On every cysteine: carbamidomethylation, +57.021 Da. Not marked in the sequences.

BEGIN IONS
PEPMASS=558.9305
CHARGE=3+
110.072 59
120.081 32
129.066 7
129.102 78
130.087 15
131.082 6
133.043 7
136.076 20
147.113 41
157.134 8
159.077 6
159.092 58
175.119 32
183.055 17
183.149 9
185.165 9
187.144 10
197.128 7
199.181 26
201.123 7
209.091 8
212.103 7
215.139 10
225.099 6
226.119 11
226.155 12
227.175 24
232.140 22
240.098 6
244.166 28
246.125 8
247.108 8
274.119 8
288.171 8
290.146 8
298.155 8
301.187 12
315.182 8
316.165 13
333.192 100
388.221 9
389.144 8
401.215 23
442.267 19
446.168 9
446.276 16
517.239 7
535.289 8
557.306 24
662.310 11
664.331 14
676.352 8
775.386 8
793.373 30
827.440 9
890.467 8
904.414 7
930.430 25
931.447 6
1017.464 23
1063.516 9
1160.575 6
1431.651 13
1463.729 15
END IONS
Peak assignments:
y1 +K	147.113
y2 +P	244.166
y3 +G	301.187
y4 +S	388.221
y5 +F	535.289
y6 +E	664.331
y7 +E	793.373
y8 +H	930.430
y9 +S	1017.464
y13	1431.651
y1-H2O	129.102
y1-NH3	130.087
y2-H2O	226.155
b2-H2O	226.119
immonium H	110.072
immonium F	120.081
Ranked matches:
* DKN[Ammonia-loss]GFISHEEFSGPK (favoured, 70%)
Observed mass: 1673.770 Da

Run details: Species listed for the study: Spodoptera frugiperda and Trichoplusia ni. The sample: strain: Sf21; material: cells; extract: tryptic peptides, high pH reversed-phase prefractionated; method: MaxQuant Andromeda peak list, HCD FTMS. Protease for the digest: trypsin. Multiply charged fragments may be listed at their singly charged m/z, since the data were charge-deconvoluted.